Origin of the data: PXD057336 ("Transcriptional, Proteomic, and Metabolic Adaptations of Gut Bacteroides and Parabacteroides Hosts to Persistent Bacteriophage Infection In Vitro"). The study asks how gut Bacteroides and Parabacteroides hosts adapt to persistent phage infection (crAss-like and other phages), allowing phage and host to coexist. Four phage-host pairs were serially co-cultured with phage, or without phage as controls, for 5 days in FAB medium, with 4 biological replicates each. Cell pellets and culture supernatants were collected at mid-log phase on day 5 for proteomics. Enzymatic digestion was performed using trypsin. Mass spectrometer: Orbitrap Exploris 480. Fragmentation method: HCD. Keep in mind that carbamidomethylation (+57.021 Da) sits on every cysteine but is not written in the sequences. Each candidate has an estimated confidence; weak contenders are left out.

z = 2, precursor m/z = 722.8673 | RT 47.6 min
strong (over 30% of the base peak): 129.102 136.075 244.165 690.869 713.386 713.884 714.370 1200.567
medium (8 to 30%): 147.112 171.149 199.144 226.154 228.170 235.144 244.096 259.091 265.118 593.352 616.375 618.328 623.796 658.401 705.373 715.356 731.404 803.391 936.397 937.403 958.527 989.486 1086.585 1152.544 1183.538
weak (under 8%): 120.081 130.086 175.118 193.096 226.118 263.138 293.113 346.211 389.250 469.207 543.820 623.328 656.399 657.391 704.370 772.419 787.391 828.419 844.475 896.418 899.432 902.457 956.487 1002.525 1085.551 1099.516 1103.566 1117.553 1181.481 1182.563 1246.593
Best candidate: VVFAEGSHPNM(ox)LK
Probability: 0.85
Next best: RVAICDQLEDPK picked at isotope +1 (0.10)
Modifications: oxidation on M11
Formula: C64H101N17O19S
Error: +1.4 ppm
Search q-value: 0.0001
Neutral mass: 1443.720 Da
Order not fixed by the main ion series: A4-E5, G6-H8, P9-L12
Fragment annotation (top candidate): 147.112 y1, 618.328 y5, 899.432 y8, 1099.516 y10, 1246.593 y11, 623.796 y11++, 199.144 b2, 346.211 b3, 129.102 y1-H2O, 130.086 y1-NH3, 171.149 a2, 690.869 precursor-CH4SO++, 120.081 F immonium
Probable second peptide in the scan: EAKDMVDGAPSVVK/2 at m/z 723.37, with 657.391 y7, 772.419 y8, 1002.525 y10, 1117.553 y11